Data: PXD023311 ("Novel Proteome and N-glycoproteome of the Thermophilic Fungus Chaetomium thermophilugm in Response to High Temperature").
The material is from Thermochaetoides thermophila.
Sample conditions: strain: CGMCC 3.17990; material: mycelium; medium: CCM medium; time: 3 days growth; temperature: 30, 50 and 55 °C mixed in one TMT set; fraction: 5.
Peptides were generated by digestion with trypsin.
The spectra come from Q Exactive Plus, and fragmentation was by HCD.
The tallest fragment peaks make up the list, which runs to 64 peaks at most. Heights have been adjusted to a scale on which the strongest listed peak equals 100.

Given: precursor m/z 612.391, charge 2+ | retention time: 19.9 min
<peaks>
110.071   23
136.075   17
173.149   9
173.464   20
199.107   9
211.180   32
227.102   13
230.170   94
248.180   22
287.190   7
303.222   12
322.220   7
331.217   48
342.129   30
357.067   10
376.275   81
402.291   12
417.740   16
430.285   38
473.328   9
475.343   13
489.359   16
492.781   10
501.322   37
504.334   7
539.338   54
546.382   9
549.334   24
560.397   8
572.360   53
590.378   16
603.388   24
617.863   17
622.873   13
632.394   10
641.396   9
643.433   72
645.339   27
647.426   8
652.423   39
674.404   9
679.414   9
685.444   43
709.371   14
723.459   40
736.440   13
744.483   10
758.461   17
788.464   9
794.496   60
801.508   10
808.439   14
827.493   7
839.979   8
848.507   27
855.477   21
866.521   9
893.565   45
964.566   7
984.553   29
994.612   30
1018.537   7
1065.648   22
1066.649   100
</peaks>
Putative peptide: (tmt)-TVAALYK(tmt)
Match confidence: 0.99
Modifications: a TMT 6/10/11-plex tag on the N-terminus and a TMT 6/10/11-plex tag on K7; Formula: C52[13C]8H100N10[15N]2O14; Share of listed intensity explained: 48%; Cleavages seen: 6 of 6; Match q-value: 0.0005; Organism: Chaetomium thermophilum; Measured neutral mass: 1222.767 Da
Identified fragments:
tag ion	230.170
y1	376.275
y5	794.496
y2	539.338
b4	572.360
b1	331.217
y6	893.565
b5	685.444
y4	723.459
y3	652.423
b2	430.285
b3	501.322
b6	848.507
parent-H2O++	603.388
imm. Y	136.075
a2	402.291
a1	303.222
a3	473.328